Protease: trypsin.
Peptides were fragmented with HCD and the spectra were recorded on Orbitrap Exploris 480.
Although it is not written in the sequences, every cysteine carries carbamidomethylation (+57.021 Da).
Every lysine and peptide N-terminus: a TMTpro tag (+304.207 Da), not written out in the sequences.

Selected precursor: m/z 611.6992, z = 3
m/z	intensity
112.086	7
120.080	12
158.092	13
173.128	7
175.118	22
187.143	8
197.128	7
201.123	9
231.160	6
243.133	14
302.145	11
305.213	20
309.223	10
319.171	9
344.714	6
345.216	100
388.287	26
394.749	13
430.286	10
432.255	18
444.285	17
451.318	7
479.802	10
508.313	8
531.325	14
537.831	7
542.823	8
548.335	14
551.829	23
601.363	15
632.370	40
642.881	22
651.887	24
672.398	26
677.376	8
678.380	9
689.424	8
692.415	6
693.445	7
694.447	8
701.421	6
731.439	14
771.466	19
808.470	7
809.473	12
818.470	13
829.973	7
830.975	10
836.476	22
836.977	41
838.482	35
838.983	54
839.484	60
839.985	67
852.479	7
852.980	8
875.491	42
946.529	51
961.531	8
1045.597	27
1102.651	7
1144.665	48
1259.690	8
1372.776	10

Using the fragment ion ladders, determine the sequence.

The precursor appears at m/z 611.6992 with charge 3+; its neutral mass is 1832.076 Da.

The y ladder begins at 19.018 (water plus a proton) and is read from the C-terminus:
y1 175.118: +156.100 = R
y3 319.171: +144.053 = a gap consistent with G + S
y4 432.255: +113.084 = L/I
y5 531.325: +99.070 = V
y6 632.370: +101.045 = T
y7 731.439: +99.069 = V
y8 818.470: +87.031 = S
y9 875.491: +57.021 = G
y10 946.529: +71.038 = A
y11 1045.597: +99.068 = V
y12 1144.665: +99.068 = V
y13 1259.690: +115.025 = D
y14 1372.776: +113.086 = L/I
Final y -> MH+: 460.31 = R with the terminal +304.21

b-ion series, N-terminus onward, starting at 1.007 (a proton):
b ion 689.424: +688.417 = unidentified residues
b ion 1102.651: +413.227 = unidentified residues

These steps get as far as RLDVVAGSVTVL[gap 144.053]R, leaving the gaps open. Any L could be I.

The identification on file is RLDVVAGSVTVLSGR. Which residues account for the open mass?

144.053 = SG (calculated 144.053)
Whole peptide: calculated 1832.080 Da, measured 1832.076.

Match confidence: 99%
Explained peaks:
y1 +R	175.118
y3 +SG	319.171
y4 +L	432.255
y5 +V	531.325
y6 +T	632.370
y7 +V	731.439
y8 +S	818.470
y9 +G	875.491
y10 +A	946.529
y11 +V	1045.597
y12 +V	1144.665
y13 +D	1259.690
y14 +L	1372.776
b1^2+ +R	231.160
b3 +LD	689.424
b3^2+	345.216
b4^2+ +V	394.749
b5^2+ +V	444.285
b6^2+ +A	479.802
b7^2+ +G	508.313
b8 +S	1102.651
b8^2+	551.829
b9^2+ +V	601.363
b10^2+ +T	651.887
b11^2+ +V	701.421
y1-NH3	158.092
y3-NH3	302.145
y14-NH3^2+	678.380
b3-NH3	672.398
b4-NH3	771.466
b8-H2O^2+	542.823
b10-H2O^2+	642.881
b11-H2O^2+	692.415
int(VT-CO)	173.128
int(VT)	201.123
imm. R-NH3	112.086
cleaved tag	305.213